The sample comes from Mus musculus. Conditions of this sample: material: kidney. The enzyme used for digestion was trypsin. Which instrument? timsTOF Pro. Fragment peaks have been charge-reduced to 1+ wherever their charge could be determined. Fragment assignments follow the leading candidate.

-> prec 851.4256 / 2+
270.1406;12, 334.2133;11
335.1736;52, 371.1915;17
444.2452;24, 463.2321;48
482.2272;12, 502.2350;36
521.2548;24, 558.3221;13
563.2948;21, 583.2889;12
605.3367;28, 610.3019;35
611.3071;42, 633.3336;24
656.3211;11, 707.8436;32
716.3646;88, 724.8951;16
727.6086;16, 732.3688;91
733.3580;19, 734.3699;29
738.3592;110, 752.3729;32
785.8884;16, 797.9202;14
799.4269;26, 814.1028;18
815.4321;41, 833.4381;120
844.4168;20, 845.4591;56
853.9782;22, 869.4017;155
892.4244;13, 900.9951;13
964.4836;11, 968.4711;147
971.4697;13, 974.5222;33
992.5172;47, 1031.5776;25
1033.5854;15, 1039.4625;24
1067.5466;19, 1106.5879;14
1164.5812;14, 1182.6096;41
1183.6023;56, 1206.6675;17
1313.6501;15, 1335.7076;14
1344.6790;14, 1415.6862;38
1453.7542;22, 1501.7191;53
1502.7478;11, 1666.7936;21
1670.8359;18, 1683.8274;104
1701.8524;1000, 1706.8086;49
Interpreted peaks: 335.1736 -> y3 | 463.2321 -> y4 | 610.3019 -> y5 | 738.3592 -> y6 | 869.4017 -> y7 | 968.4711 -> y8 | 1182.6096 -> y9 | 1313.6501 -> y10 | 707.8436 -> y11^2+ | 1501.7191 -> y12 | 734.3699 -> b6 | 833.4381 -> b7 | 964.4836 -> b8 | 583.2889 -> y9-17^2+ | 270.1406 -> b3-18 | 371.1915 -> b4-18 | 502.2350 -> b5-18 | 716.3646 -> b6-18 | 815.4321 -> b7-18 | 611.3071 -> b10-18^2+
First choice: SISTMK(hib)VMQFQGMK
ID confidence: 90%
Molecular formula: C73H124N18O22S3; Calculated monoisotopic mass: 1700.8300 Da; Precursor mass error: +3.9 ppm; Intensity explained: 34%; Backbone bonds with an ion: 10 of 13; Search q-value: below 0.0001; From protein: Legumain (Lgmn, O89017); Position in protein: 276-289